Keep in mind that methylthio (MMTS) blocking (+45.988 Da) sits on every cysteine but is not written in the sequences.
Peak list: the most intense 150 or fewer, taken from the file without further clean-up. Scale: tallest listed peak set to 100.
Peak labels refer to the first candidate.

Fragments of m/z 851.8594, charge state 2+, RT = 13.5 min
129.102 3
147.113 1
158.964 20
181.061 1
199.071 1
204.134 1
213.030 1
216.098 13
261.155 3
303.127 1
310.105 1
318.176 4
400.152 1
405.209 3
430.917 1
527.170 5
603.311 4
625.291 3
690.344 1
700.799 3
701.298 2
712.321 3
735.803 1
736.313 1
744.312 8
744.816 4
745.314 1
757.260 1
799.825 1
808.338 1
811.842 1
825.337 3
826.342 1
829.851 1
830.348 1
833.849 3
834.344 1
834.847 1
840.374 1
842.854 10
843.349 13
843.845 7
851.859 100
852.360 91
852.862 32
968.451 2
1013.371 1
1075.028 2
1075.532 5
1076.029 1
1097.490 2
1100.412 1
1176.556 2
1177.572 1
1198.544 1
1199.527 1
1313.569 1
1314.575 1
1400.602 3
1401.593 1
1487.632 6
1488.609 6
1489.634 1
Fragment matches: y1-H2O+ = 129.102, y1+ = 147.113, b3+ = 216.098, b4+ = 303.127, y12++ = 700.799, y12++ M+1 = 701.298, y13-NH3++ = 735.803, y13++ = 744.312, y13++ M+1 = 744.816, y13++ M+2 = 745.314, y15-NH3++ = 799.825, y15++ = 808.338, parent-H2O++ = 842.854, parent-NH3++ = 843.349, parent-NH3++ M+1 = 843.845, parent++ = 851.859, parent++ M+1 = 852.360, parent++ M+2 = 852.862, y9+ = 1097.490, y11+ = 1313.569, y11+ M+1 = 1314.575, y12+ = 1400.602, y13+ = 1487.632
Best match: SGASSSEQNNNSYETK - very likely, 90%
Modifications: none; Intensity explained: 76%; Bond coverage: 6 of 15; From protein: 6-phosphofructo-2-kinase/fructose-2,6-bisphosphatase 2 (PFKFB2, O60825); Residues: 2-17; Residues whose order the peaks leave open: G2-A3, S6-E7, Q8-T15

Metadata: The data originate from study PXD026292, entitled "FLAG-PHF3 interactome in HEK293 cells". Derived from Homo sapiens. Enzyme used for proteolysis: trypsin. Fragment spectra were generated by HCD and measured on Q Exactive.